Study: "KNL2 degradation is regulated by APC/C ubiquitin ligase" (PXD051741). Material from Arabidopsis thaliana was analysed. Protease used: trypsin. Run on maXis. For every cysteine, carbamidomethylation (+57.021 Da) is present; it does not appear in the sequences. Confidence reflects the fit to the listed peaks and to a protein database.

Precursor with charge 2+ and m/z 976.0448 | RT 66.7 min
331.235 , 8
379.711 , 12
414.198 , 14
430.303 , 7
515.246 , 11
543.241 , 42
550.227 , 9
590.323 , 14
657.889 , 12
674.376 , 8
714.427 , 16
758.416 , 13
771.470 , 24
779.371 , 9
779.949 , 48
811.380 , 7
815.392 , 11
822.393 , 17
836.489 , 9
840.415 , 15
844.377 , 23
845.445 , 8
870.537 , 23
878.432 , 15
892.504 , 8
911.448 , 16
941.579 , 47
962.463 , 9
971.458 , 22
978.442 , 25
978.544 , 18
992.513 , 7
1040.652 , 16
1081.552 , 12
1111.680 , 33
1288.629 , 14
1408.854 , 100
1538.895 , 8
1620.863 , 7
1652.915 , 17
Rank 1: NLADEPSLAVAVNNLVALK - high, 99%
PTMs: none
Precursor error: -1.8 ppm
Explained intensity: 57%
Cleavages seen: 10 of 18
Precursor neutral mass: 1950.075 Da
Order not shown by the fragments: N1-A3, P6-L8, N13-L15, A17-K19
Peaks accounted for: 331.235 [y3] | 430.303 [y4] | 771.470 [y7] | 870.537 [y8] | 941.579 [y9] | 1040.652 [y10] | 1111.680 [y11] | 1408.854 [y14] | 1652.915 [y16] | 414.198 [b4] | 543.241 [b5] | 840.415 [b8] | 911.448 [b9] | 1081.552 [b11] | 1620.863 [b16] | 822.393 [b8-18] | 992.513 [b10-18] | 515.246 [a5]